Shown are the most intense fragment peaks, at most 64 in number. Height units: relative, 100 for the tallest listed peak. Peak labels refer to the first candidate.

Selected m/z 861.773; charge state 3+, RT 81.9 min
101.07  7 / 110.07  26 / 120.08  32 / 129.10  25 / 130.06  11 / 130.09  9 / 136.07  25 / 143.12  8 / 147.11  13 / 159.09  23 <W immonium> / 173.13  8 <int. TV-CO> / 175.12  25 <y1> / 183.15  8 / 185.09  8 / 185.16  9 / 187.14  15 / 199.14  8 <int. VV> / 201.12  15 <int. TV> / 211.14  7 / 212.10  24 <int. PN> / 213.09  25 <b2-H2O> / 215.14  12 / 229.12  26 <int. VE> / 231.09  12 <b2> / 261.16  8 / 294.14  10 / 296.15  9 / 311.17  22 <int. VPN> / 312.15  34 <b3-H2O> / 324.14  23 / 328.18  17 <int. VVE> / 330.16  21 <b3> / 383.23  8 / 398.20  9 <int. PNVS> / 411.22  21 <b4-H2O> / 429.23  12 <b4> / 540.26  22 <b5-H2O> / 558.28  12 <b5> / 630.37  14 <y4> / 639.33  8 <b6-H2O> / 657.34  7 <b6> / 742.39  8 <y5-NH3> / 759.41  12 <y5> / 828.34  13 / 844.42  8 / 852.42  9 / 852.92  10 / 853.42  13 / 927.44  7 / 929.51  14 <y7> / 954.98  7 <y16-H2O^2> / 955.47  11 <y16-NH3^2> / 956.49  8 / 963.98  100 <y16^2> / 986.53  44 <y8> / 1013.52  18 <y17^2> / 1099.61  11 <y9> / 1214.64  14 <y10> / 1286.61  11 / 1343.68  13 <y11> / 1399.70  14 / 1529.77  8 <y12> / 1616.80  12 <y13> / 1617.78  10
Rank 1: ETVVEVPNVSWEDIGGLENVK[GG]R 0.99
Mods: a diglycine remnant of ubiquitin on K21
Chemical formula: C112H179N31O39
Calculated monoisotopic mass: 2582.2976 Da
Backbone bonds with an ion: 15 of 21
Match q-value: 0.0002
Measured neutral mass: 2582.297 Da
Residues the ladder does not order: E1-T2, P7-V9, G16-L17, N19-K21

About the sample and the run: The sample was prepared from Arabidopsis thaliana. Sample details: material: seedling; treatment: dexamethasone (DEX); dose: 10 uM; time: 6 h; medium: Murashige and Skoog medium; extract: ubiquitin remnant (K-ε-GG) peptide immunoprecipitation. Proteins were proteolysed with trypsin. Mass spectrometer Q Exactive Plus, fragmentation HCD.